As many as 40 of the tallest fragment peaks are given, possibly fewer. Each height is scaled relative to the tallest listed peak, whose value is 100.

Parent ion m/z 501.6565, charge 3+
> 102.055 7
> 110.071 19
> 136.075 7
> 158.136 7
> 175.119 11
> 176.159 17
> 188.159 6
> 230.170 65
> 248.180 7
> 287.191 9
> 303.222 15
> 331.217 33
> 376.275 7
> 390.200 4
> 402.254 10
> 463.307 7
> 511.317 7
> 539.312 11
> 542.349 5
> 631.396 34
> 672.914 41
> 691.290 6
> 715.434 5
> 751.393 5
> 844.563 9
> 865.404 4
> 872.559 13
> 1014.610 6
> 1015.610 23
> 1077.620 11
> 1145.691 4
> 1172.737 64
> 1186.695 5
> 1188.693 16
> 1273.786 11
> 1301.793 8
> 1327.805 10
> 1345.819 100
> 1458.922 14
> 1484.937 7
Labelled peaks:
tag ion 230.170
a1 303.222
b1 331.217
y1 376.275
y2 463.307
internal-PSK(tmt) 542.349
y4 631.396
a4 844.563
b4 872.559
y7 1172.737
Suggested sequence: (tmt)-TPSK(tmt)PASK(tmt)
Reliability: 95%
Close rivals: n/a
Theoretical neutral mass: 1501.9437 Da; Bond coverage: 4 of 7; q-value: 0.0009; Organism: Nematostella vectensis; Order not shown by the fragments: P2-K4, P5-A6

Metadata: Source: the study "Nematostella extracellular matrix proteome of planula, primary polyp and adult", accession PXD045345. Sample species: Nematostella vectensis. Experimental condition: material: decellularized mesoglea (extracellular matrix). Digestion: trypsin. Mass spectrometer used: Q Exactive.